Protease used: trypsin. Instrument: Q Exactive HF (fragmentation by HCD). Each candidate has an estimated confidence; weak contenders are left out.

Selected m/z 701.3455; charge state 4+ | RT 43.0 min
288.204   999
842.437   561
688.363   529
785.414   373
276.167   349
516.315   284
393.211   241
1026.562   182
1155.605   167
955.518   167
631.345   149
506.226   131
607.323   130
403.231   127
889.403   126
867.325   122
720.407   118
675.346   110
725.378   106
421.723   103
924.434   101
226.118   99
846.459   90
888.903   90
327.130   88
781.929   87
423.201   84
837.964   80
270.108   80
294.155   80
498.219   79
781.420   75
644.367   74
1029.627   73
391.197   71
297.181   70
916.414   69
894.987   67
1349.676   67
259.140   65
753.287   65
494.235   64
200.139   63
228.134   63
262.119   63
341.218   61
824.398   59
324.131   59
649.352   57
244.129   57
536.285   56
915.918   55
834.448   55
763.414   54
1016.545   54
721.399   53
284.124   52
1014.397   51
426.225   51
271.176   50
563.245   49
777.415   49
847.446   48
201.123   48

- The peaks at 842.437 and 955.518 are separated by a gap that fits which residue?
  Spacing 113.081 -> leucine or isoleucine (L/I), residue mass 113.084.

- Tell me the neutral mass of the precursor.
  In daltons, 2801.353, from (m/z − 1.00728) × 4.

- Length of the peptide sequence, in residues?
  It contains 24 residues.

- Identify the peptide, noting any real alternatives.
    DKFDSC[Carbamidomethyl]NFNLIVH[Carbamidomethyl]EAIGPGDLDLR: fairly confident, 90%

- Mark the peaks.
  200.139,int NL-CO
226.118,b2-H2O
228.134,int NL
244.129,b2
262.119,int NF
270.108,int PGD
271.176,y2-NH3
288.204,y2
294.155,int VH[Carbamidomethyl]
324.131,int H[Carbamidomethyl]E
327.130,int GPGD
341.218,int NLI
391.197,b3
393.211,y7^2
403.231,y3
421.723,y8^2
423.201,int VH[Carbamidomethyl]E
494.235,int VH[Carbamidomethyl]EA
498.219,int PGDLD
506.226,b4
516.315,y4
536.285,int IVH[Carbamidomethyl]E
631.345,y5
675.346,y12^2
688.363,y6
753.287,b6
781.420,y14^2
785.414,y7
837.964,y15^2
842.437,y8
867.325,b7
888.903,b14^2
889.403,b14^2 isotope
894.987,y16^2
915.918,b15-NH3^2
916.414,b15-NH3^2 isotope
924.434,b15^2
955.518,y9
1014.397,b8
1016.545,y18-H2O^2
1026.562,y10
1155.605,y11
1349.676,y12

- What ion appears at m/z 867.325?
  Identity of m/z 867.325: b7 - the first 7 residues (DKFDSCN), charge 1+.

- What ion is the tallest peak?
  That peak, m/z 288.204, is y2: the last 2 residues (LR), charge 1+.

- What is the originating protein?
  Myosin-binding protein C, cardiac-type (A0A8D0VYE9), residues 317 to 340 (shared; other genes: 16).